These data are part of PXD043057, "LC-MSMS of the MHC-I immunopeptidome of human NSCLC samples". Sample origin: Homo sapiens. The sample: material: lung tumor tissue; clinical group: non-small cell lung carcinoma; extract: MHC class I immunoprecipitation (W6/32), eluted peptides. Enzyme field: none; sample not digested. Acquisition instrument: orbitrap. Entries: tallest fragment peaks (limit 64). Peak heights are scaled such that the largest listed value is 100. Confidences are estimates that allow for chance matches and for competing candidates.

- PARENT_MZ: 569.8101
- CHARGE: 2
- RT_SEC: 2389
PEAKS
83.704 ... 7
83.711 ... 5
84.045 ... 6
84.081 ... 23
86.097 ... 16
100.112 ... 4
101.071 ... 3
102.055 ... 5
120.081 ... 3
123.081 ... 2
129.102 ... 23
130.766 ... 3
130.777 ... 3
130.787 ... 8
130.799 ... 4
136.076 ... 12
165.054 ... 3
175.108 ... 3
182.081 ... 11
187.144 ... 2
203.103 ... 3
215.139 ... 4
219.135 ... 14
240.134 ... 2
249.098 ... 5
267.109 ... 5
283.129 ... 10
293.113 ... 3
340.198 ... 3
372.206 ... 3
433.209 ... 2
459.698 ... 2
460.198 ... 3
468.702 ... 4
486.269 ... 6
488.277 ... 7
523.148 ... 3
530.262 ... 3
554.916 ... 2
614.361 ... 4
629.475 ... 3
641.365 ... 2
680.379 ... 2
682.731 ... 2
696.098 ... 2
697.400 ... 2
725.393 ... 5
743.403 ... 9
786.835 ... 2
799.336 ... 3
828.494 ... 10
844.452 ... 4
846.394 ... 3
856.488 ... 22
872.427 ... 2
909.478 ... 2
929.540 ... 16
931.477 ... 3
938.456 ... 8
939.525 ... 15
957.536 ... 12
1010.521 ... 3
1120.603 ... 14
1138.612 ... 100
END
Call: RTVEKELTY
How sure: very strong
Mods: none | Chemical formula: C50H83N13O17 | Calculated mass: 1137.6030 Da | Precursor error: +2.3 ppm | Intensity explained: 60% | Cleavages seen: 5 of 8 | Organism: Homo sapiens | Observed mass: 1137.606 Da | Order taken from the database: R1-E4
Labelled peaks:
1138.612 → parent
84.081 → immonium K-NH3
856.488 → b7
929.540 → a8
86.097 → immonium L/I
939.525 → b8-H2O
957.536 → b8
136.076 → immonium Y
182.081 → y1
283.129 → y2
828.494 → a7
743.403 → b6
486.269 → b4
84.045 → immonium E-H2O
725.393 → b6-H2O
102.055 → immonium E
614.361 → b5
340.198 → b3-NH3
372.206 → b6(2+)